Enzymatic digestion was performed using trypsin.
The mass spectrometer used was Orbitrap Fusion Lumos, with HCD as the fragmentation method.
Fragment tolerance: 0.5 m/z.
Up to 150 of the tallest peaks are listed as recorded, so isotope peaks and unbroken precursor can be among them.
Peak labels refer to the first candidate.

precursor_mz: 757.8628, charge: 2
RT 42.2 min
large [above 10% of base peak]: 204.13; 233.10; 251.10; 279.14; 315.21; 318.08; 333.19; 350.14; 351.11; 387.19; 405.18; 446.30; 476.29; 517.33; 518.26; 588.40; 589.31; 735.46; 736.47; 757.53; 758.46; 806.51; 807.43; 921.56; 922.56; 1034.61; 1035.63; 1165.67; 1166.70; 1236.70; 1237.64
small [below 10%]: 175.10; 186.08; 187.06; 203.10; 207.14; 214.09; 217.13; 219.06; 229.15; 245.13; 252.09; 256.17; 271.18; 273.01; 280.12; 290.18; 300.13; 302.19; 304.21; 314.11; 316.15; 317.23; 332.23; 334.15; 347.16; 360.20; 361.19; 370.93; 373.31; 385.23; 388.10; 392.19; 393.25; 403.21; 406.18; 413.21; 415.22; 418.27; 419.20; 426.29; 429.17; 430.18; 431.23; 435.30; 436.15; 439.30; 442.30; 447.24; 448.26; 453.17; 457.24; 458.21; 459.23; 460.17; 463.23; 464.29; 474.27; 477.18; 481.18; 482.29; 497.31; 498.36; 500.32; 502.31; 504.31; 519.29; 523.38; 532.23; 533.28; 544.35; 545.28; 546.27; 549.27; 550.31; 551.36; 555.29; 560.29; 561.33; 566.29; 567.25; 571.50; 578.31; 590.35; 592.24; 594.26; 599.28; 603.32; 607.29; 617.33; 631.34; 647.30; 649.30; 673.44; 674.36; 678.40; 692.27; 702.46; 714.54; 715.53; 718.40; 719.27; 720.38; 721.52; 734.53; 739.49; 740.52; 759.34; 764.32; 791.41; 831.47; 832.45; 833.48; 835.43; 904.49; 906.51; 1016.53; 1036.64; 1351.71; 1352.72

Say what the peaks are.
y2+ = 204.13, a2+ = 251.10, b2+ = 279.14, y3-H2O+ = 315.21, b3-H2O+ = 332.23, y3+ = 333.19, b3+ = 350.14, b3+ isotope = 351.11, y4+ = 446.30, y4+ isotope = 447.24, b4-H2O+ = 463.23, b4-H2O+ isotope = 464.29, b4+ = 481.18, b4+ isotope = 482.29, y5-NH3+ = 500.32, y5+ = 517.33, y5+ isotope = 518.26, a5+ = 566.29, y6+ = 588.40, b5+ = 594.26, y7-NH3+ = 718.40, y7-NH3+ isotope = 719.27, y7+ = 735.46, y7+ isotope = 736.47, y8+ = 806.51, y8+ isotope = 807.43, y9-NH3+ = 904.49, y9+ = 921.56, y9+ isotope = 922.56, y10+ = 1034.61, y10+ isotope = 1035.63, y11+ = 1165.67, y11+ isotope = 1166.70, y12+ = 1236.70, y12+ isotope = 1237.64, y13+ = 1351.71, y13+ isotope = 1352.72

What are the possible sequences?
YDAMLDAFAALEGK, very high, 99%

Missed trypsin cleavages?
There are none.

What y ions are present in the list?
y2, y3, y4, y5, y6, y7, y8, y9, y10, y11, y12 and y13.

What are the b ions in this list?
b2, b3, b4 and b5.

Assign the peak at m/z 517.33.
The peak at m/z 517.33 is y5+: the last 5 residues (ALEGK), charge 1+.